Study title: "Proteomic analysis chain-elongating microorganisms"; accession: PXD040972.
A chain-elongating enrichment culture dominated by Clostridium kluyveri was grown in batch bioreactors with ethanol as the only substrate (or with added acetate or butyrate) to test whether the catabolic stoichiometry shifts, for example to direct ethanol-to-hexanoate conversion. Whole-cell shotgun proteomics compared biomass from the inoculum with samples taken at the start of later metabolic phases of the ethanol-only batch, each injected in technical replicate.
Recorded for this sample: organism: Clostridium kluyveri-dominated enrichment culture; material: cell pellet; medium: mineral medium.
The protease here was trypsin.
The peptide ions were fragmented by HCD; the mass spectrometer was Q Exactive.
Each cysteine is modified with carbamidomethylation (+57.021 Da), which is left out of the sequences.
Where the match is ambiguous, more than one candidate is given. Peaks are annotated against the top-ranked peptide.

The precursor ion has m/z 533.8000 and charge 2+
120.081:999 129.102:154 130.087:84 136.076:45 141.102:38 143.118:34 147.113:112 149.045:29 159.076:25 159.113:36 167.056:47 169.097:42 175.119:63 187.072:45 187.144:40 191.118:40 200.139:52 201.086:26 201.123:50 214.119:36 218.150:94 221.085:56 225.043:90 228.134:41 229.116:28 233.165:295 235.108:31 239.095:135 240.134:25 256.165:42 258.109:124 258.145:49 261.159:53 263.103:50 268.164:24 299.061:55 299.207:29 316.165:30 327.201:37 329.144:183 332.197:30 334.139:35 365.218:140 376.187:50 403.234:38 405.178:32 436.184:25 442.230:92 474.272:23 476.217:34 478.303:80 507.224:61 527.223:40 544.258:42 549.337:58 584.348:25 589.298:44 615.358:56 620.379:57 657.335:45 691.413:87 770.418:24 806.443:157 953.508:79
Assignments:
120.081 → imm. F
233.165 → a(2)
329.144 → internal DAAA
806.443 → y(8)
129.102 → y(1)-H2O
365.218 → y(3)
258.109 → internal DAA
147.113 → y(1)
218.150 → y(2)
691.413 → y(7)
130.087 → y(1)-NH3
478.303 → y(4)
953.508 → y(9)
549.337 → y(5)
620.379 → y(6)
261.159 → b(2)
200.139 → y(2)-H2O
376.187 → b(3)
201.123 → y(2)-NH3
263.103 → internal FD
187.072 → internal DA
589.298 → b(6)
256.165 → internal AAL
403.234 → internal AALF
327.201 → internal AAAL
214.119 → internal AAA
334.139 → internal FDA
405.178 → internal FDAA
235.108 → internal FD-CO
332.197 → internal ALF
159.076 → internal DA-CO
Interpretation: IFDAAALFAK (near certain)
Modified residues: none
Elemental formula: C52H79N11O13
Theoretical neutral mass: 1065.5859 Da
Precursor mass error: -0.4 ppm
Explained intensity: 70%
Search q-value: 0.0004
Measured neutral mass: 1065.585 Da